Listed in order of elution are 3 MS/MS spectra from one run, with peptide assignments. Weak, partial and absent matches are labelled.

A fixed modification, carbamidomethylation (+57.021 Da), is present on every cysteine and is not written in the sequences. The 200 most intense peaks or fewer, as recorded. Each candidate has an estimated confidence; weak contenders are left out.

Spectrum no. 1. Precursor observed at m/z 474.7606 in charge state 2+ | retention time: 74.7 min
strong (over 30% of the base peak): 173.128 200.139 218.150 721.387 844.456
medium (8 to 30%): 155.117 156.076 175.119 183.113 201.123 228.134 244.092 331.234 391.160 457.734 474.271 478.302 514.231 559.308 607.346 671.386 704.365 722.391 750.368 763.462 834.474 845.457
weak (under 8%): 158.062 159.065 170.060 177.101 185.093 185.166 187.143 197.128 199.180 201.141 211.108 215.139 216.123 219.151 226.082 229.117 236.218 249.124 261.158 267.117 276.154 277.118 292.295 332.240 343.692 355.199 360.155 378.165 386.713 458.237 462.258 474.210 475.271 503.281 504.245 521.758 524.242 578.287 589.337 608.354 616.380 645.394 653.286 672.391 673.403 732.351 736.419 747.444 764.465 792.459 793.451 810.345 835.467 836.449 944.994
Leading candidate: NLNEFLAK [0.99]
What each peak is:
200.139 → a2
201.123 → y2-NH3
201.141 → a2 iso1
211.108 → b2-NH3
218.150 → y2
219.151 → y2 iso1
228.134 → b2
331.234 → y3
332.240 → y3 iso1
391.160 → NEF internal
478.302 → y4
504.245 → LNEF internal
589.337 → y5-H2O
607.346 → y5
608.354 → y5 iso1
704.365 → y6-NH3
721.387 → y6
722.391 → y6 iso1
834.474 → y7

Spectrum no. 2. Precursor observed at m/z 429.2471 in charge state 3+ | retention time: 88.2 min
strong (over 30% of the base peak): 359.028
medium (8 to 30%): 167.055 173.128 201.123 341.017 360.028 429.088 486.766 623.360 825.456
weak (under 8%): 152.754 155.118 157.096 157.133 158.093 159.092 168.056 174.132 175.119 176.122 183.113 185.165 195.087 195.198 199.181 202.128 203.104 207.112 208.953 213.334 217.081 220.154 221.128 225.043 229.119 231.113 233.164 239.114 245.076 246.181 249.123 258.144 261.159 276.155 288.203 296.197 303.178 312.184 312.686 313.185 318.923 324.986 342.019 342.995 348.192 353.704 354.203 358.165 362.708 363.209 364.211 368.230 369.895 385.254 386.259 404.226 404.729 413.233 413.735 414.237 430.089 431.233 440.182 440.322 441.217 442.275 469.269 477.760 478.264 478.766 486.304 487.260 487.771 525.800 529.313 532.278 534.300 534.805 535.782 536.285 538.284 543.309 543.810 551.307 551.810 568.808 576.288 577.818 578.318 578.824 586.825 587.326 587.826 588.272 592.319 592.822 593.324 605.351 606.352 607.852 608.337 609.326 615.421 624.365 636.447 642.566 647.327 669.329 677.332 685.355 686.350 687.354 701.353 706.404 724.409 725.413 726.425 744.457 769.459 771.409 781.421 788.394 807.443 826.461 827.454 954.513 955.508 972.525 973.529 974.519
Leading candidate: ISLFTTHTPLR [0.99]
What each peak is:
158.093 → y1-NH3
173.128 → a2
174.132 → a2 iso1
175.119 → y1
176.122 → y1 iso1
183.113 → b2-H2O
201.123 → b2
202.128 → b2 iso1
203.104 → TT internal
221.128 → FT-CO internal
231.113 → FT-H2O internal
233.164 → LF-CO internal
239.114 → TH internal
249.123 → FT internal
261.159 → LF internal
288.203 → y2
296.197 → b3-H2O
303.178 → y5-H2O(2+)
312.184 → y5(2+)
312.686 → y5(2+) iso1
313.185 → y5(2+) iso2
348.192 → SLF internal
353.704 → y6-H2O(2+)
354.203 → y6-H2O(2+) iso1
362.708 → y6(2+)
363.209 → y6(2+) iso1
368.230 → y3-NH3
385.254 → y3
386.259 → y3 iso1
404.226 → y7-H2O(2+)
404.729 → y7-H2O(2+) iso1
413.233 → y7(2+)
413.735 → y7(2+) iso1
414.237 → y7(2+) iso2
477.760 → y8-H2O(2+)
478.264 → y8-H2O(2+) iso1
478.766 → y8-H2O(2+) iso2
486.304 → y4
486.766 → y8(2+)
534.300 → y9-H2O(2+)
534.805 → y9-H2O(2+) iso1
543.309 → y9(2+)
543.810 → y9(2+) iso1
577.818 → y10-H2O(2+)
578.318 → y10-H2O(2+) iso1
578.824 → y10-H2O(2+) iso2
586.825 → y10(2+)
587.326 → y10(2+) iso1
587.826 → y10(2+) iso2
605.351 → y5-H2O
606.352 → y5-H2O iso1
623.360 → y5
624.365 → y5 iso1
706.404 → y6-H2O
724.409 → y6
725.413 → y6 iso1
807.443 → y7-H2O
825.456 → y7
826.461 → y7 iso1
954.513 → y8-H2O
955.508 → y8-H2O iso1
972.525 → y8
973.529 → y8 iso1

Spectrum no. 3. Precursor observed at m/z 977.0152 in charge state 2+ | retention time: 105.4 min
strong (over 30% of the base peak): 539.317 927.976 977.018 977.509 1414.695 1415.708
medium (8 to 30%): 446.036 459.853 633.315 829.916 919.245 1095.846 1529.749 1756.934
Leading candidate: VPVKDPEELVDVVGTGGDK [0.60] / something unlisted [0.40]
What each peak is:
539.317 → b5
633.315 → y7
977.018 → parent(2+)
1414.695 → y14
1415.708 → y14 iso1
1529.749 → y15

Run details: organism=Aquifex aeolicus. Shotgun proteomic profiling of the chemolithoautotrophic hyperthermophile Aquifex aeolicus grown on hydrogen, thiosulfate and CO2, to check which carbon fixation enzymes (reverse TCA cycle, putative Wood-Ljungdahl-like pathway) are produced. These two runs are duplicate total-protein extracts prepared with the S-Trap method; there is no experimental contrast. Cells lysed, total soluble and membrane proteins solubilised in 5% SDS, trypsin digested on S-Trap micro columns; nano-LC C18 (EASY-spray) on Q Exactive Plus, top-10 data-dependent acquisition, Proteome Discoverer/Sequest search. Recorded for this sample: strain: VF5; material: cells; medium: SME mineral medium with H2/CO2 and thiosulfate; time: late exponential phase; extract: soluble fraction. Proteolytic enzyme: trypsin. Precursor fragmentation: HCD.